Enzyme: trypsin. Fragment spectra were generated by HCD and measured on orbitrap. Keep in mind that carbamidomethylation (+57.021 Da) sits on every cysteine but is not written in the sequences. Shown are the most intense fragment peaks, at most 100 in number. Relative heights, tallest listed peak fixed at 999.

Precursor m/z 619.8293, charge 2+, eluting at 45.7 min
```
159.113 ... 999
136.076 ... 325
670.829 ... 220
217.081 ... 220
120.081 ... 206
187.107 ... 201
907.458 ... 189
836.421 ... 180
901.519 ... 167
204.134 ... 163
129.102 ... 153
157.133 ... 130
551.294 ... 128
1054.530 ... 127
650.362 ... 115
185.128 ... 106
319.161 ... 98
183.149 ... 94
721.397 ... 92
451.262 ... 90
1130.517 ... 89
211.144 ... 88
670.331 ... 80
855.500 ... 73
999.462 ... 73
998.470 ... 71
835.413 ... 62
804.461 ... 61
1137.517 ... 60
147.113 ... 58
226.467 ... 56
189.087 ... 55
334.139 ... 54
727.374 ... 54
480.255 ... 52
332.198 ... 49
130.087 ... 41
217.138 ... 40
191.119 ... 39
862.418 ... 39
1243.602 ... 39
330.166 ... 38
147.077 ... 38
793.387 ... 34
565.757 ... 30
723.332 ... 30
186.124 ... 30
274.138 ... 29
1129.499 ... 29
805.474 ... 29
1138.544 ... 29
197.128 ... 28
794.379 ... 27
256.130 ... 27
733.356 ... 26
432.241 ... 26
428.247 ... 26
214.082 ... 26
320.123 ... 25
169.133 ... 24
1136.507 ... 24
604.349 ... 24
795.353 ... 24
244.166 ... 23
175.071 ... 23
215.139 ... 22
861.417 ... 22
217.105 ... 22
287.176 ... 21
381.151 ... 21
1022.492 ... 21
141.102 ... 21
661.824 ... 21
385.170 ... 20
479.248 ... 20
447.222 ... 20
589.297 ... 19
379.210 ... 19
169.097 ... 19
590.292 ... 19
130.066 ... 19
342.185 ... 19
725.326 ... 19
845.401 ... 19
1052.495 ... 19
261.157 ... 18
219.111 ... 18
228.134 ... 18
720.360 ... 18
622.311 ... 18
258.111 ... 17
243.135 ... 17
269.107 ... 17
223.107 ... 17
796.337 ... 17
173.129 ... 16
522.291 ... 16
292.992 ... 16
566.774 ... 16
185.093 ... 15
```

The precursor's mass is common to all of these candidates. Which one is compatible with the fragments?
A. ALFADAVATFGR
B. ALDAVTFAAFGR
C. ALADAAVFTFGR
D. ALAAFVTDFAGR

Candidate A, ALFADAVATFGR.

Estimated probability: 99%
Explained peaks: 120.081 imm(F), 907.458 y9+, 836.421 y8+, 157.133 a2+, 551.294 y5+, 1054.530 y10+, 650.362 y6+, 185.128 b2+, 721.397 y7+, 334.139 int FAD, 480.255 y4+, 332.198 b3+, 447.222 int LFAD, 589.297 b6+, 379.210 y3+